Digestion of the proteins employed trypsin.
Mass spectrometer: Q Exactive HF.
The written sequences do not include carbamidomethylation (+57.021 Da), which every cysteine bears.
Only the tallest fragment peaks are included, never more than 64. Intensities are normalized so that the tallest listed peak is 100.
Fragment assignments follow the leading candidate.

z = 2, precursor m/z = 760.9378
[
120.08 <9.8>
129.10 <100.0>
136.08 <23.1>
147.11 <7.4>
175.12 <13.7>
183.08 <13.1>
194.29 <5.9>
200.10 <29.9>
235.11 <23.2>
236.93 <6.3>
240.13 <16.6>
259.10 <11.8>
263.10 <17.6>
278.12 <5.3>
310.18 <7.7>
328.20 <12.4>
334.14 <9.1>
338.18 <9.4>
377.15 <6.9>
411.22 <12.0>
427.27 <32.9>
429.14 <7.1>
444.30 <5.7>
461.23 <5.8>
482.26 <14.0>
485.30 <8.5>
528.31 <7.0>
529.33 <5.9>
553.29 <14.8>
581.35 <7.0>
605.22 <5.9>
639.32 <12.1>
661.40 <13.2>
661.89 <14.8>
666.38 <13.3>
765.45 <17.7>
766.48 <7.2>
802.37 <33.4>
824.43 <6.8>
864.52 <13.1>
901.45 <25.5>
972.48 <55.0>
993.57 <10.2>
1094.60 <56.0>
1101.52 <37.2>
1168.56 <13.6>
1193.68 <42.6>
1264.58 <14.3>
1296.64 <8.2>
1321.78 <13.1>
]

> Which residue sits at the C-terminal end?
K = lysine.

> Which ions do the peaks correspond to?
129.10 [y1-H2O], 136.08 [Y immonium], 147.11 [y1], 183.08 [b2-NH3], 200.10 [b2], 310.18 [y2], 328.20 [b3], 427.27 [b4], 528.31 [b5], 661.40 [y12(2+)], 661.89 [y12(2+)+i], 864.52 [y8], 993.57 [y9], 1094.60 [y10], 1193.68 [y11], 1321.78 [y12]

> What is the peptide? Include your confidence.
AQKVTETVLAAVYK
Certainty: confident, 98%

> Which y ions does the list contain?
y1, y2, y8, y9, y10, y11 and y12.

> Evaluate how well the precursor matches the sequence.
0.0 ppm, based on a calculated m/z of 760.9378.

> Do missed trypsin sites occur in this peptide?
The sequence shows 1: after K3.